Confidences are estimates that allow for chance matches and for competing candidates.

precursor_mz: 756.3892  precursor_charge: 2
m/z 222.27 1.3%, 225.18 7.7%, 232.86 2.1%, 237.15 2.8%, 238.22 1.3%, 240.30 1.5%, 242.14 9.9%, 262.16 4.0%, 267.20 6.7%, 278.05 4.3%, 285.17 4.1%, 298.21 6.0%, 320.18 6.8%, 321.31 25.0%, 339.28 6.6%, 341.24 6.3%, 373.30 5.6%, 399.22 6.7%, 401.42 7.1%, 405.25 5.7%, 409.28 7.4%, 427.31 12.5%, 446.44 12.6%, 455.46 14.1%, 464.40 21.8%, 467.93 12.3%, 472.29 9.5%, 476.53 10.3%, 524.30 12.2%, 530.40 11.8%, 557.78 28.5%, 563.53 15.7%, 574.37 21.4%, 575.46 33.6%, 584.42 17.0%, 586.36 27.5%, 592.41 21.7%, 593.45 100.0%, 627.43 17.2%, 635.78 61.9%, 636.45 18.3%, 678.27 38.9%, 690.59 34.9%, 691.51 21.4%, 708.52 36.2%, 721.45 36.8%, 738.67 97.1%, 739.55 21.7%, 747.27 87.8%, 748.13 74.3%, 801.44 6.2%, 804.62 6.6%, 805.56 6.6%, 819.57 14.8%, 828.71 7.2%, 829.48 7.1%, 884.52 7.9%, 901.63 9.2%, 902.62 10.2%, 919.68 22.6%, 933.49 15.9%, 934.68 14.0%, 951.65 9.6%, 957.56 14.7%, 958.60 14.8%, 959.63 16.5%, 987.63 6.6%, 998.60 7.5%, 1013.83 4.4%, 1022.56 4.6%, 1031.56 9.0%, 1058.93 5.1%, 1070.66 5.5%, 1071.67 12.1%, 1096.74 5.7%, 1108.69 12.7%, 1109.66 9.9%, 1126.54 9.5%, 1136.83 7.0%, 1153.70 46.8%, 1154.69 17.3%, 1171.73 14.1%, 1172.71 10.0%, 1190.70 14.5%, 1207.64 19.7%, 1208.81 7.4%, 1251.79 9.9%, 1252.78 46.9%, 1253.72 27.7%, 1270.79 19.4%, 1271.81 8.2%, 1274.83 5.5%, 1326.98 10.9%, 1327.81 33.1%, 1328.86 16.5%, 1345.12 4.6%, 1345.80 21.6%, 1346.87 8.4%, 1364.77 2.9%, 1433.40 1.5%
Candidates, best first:
* LQVGYNEDEIR[Label:13C(6)15N(4)]R[Label:13C(6)15N(4)]	confident
Modifications: a heavy SILAC label on R11 and a heavy SILAC label on R12
Chemical formula: C51[13C]12H102N12[15N]8O22
Theoretical neutral mass: 1510.7643 Da
Matched intensity: 33%
Organism: Staphylococcus aureus
Measured neutral mass: 1510.764 Da
Assignments: y4 at 593.45, parent-H2O^2+ at 747.27, y10^2+ at 635.78, y5 at 708.52, y4-H2O at 575.46, b11 at 1327.81, y9^2+ at 586.36, y3 at 464.40, y10 at 1270.79, b11 isotope at 1328.86, y6-H2O at 819.57, y9 at 1171.73, y3-H2O at 446.44, y7^2+ at 476.53, y9 isotope at 1172.71, b2 at 242.14, y7 at 951.65, b9-NH3 at 1031.56, y10 isotope at 1271.81, b2-NH3 at 225.18, b7 at 804.62, b3 at 341.24, y8-H2O at 1096.74

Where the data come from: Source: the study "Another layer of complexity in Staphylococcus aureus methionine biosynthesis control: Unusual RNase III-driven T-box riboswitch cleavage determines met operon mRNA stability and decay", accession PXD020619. Source organism: Staphylococcus aureus subsp. aureus str. Newman. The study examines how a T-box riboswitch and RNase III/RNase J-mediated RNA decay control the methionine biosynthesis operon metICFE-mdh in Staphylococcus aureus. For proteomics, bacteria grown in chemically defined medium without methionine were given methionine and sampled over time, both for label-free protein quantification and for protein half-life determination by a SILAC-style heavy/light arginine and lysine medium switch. Sample conditions: strain: Newman; material: cells; medium: chemically defined medium without methionine; treatment: methionine addition after methionine deprivation; dose: 10 mM methionine. The protease used was trypsin. Fragment m/z values are accurate only to about 0.5.